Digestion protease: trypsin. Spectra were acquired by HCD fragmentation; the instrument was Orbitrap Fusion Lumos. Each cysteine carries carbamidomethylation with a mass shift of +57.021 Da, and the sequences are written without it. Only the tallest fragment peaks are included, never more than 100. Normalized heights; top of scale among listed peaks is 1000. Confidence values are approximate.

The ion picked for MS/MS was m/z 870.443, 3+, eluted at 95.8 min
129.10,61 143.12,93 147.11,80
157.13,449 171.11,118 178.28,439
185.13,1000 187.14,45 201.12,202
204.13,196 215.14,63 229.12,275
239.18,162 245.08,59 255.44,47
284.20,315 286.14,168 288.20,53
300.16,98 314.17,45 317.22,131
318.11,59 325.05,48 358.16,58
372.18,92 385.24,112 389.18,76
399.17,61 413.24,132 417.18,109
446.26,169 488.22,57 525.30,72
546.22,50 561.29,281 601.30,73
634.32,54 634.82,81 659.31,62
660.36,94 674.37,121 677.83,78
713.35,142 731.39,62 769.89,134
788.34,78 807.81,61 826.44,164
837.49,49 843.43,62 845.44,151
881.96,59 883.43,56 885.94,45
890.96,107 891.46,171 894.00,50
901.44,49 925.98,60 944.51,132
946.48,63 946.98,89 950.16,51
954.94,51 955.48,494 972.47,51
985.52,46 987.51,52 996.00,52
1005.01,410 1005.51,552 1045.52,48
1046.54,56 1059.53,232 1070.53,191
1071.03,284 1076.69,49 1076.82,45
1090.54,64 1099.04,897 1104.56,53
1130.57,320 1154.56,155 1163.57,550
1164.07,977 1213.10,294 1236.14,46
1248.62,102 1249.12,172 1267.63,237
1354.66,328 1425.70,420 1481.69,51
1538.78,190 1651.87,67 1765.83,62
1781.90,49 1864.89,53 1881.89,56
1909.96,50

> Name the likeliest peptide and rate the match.
LAVEGMVEELIASHADVNAVDELGK
Certainty: 99%
Alternatives: none in contention

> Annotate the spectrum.
129.10 -> y1-H2O, 143.12 -> AV-CO internal, 147.11 -> y1, 157.13 -> a2, 171.11 -> AV internal, 185.13 -> b2, 201.12 -> VE-CO internal, 204.13 -> y2, 229.12 -> VE internal, 245.08 -> DE internal, 284.20 -> b3, 286.14 -> VEG internal, 300.16 -> AVE internal, 317.22 -> y3, 318.11 -> EGM internal, 358.16 -> VEE internal, 372.18 -> EEL internal, 385.24 -> a4, 413.24 -> b4, 417.18 -> VEGM internal, 446.26 -> y4, 561.29 -> y5, 601.30 -> b6, 634.32 -> y12²⁺, 634.82 -> y12²⁺ iso1, 660.36 -> y6, 677.83 -> y13²⁺, 713.35 -> y14²⁺, 731.39 -> y7, 769.89 -> y15²⁺, 826.44 -> y16²⁺, 845.44 -> y8, 881.96 -> y17-H2O²⁺, 890.96 -> y17²⁺, 891.46 -> y17²⁺ iso1, 944.51 -> y9, 946.48 -> y18-H2O²⁺, 946.98 -> y18-H2O²⁺ iso1, 955.48 -> y18²⁺, 1005.01 -> y19²⁺, 1005.51 -> y19²⁺ iso1, 1059.53 -> y10, 1070.53 -> y20²⁺, 1071.03 -> y20²⁺ iso1, 1090.54 -> y21-NH3²⁺, 1099.04 -> y21²⁺, 1130.57 -> y11, 1154.56 -> y22-H2O²⁺, 1163.57 -> y22²⁺, 1164.07 -> y22²⁺ iso1, 1213.10 -> y23²⁺, 1248.62 -> y24²⁺, 1249.12 -> y24²⁺ iso1, 1267.63 -> y12, 1354.66 -> y13, 1425.70 -> y14, 1538.78 -> y15, 1651.87 -> y16, 1909.96 -> y18

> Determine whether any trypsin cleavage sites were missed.
None were missed.